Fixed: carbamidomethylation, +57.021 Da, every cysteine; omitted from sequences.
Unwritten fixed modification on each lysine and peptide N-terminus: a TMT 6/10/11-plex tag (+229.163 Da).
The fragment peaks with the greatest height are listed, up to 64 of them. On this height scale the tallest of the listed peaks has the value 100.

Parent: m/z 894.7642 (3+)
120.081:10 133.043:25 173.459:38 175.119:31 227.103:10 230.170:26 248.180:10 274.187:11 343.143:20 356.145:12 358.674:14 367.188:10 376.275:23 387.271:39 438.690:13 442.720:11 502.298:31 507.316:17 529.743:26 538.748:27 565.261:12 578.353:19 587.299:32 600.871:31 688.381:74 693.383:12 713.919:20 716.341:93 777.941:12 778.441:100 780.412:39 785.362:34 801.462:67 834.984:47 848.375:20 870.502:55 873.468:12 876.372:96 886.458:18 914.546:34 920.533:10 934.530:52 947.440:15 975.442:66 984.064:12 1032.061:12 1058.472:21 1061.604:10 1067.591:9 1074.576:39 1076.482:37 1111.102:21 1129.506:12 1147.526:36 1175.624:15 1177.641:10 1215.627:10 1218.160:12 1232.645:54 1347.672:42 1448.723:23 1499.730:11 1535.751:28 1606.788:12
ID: NNEECVTASTDGTCIIWDLVR
ID confidence: 99%
Mods: only the fixed ones
Explained intensity: 55%
Cleavages seen: 18 of 20
Source protein: Cilia- and flagella-associated protein 52 (CFAP52, Q8N1V2)
Marked peaks:
120.081 10 ?
133.043 25 imm C(cam)
173.459 38 ?
175.119 31 y1
227.103 10 ?
230.170 26 whole tag
248.180 10 ?
274.187 11 y2
343.143 20 ?
356.145 12 ?
358.674 14 ?
367.188 10 ?
376.275 23 ?
387.271 39 y3
438.690 13 ?
442.720 11 ?
502.298 31 y4
507.316 17 ?
529.743 26 ?
538.748 27 ?
565.261 12 ?
578.353 19 ?
587.299 32 b3
600.871 31 ?
688.381 74 y5
693.383 12 ?
713.919 20 ?
716.341 93 b4
777.941 12 ?
778.441 100 ?
780.412 39 ?
785.362 34 ?
801.462 67 y6
834.984 47 ?
848.375 20 a5
870.502 55 ?
873.468 12 ?
876.372 96 b5
886.458 18 ?
914.546 34 y7
920.533 10 ?
934.530 52 ?
947.440 15 a6
975.442 66 b6
984.064 12 ?
1032.061 12 ?
1058.472 21 b7-H2O
1061.604 10 ?
1067.591 9 ?
1074.576 39 y8
1076.482 37 b7
1111.102 21 ?
1129.506 12 b8-H2O
1147.526 36 b8
1175.624 15 y9
1177.641 10 ?
1215.627 10 y10-NH3
1218.160 12 ?
1232.645 54 y10
1347.672 42 y11
1448.723 23 y12
1499.730 11 ?
1535.751 28 y13
1606.788 12 y14

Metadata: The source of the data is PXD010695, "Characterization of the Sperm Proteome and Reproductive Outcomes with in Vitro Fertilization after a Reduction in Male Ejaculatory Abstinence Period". The analysed material came from Homo sapiens. The proteins were cleaved with trypsin. Instrument = Orbitrap Fusion; fragmentation = HCD.